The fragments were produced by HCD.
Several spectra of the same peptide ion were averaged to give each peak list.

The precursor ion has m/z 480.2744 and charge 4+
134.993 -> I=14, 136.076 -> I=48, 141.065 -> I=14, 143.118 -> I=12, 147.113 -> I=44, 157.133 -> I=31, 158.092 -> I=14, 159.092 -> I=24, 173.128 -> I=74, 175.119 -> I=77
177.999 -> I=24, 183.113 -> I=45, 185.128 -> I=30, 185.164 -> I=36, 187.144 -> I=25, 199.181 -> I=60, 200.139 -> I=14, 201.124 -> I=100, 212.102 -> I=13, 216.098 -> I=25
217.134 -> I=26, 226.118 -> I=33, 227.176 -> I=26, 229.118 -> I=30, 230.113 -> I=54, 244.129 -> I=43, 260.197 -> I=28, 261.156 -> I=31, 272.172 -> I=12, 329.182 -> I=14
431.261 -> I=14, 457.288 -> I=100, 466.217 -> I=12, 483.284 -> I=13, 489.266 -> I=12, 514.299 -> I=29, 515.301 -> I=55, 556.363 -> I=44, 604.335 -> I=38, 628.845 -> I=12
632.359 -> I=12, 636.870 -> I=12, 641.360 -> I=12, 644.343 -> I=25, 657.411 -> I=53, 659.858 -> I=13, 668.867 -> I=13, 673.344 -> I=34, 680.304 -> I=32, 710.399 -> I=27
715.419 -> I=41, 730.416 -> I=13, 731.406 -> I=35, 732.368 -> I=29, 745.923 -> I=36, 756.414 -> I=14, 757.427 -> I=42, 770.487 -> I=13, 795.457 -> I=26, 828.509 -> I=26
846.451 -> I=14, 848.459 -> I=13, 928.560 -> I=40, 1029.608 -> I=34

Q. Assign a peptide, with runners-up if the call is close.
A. VTQVAFDKTGTLTVGKPR (99%)

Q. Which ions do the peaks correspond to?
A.
175.119  y1
272.172  y2
457.288  y4
556.363  y5
657.411  y6
770.487  y7
928.560  y9
1029.608  y10
515.301  y10++
636.870  y12++
710.399  y13++
745.923  y14++
795.457  y15++
201.124  b2
329.182  b3
731.406  b14++
158.092  y1-NH3
183.113  b2-H2O
173.128  a2
212.102  int TQ-H2O
230.113  int TQ
244.129  int DK

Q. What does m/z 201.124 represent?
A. The annotation at m/z 201.124 is b2, which stands for the first 2 residues (VT), charge 1+.

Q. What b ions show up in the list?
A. b2, b3 and b14.

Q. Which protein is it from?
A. Zinc/cadmium/lead-transporting P-type ATPase (zntA, P37617), residues 430 to 447.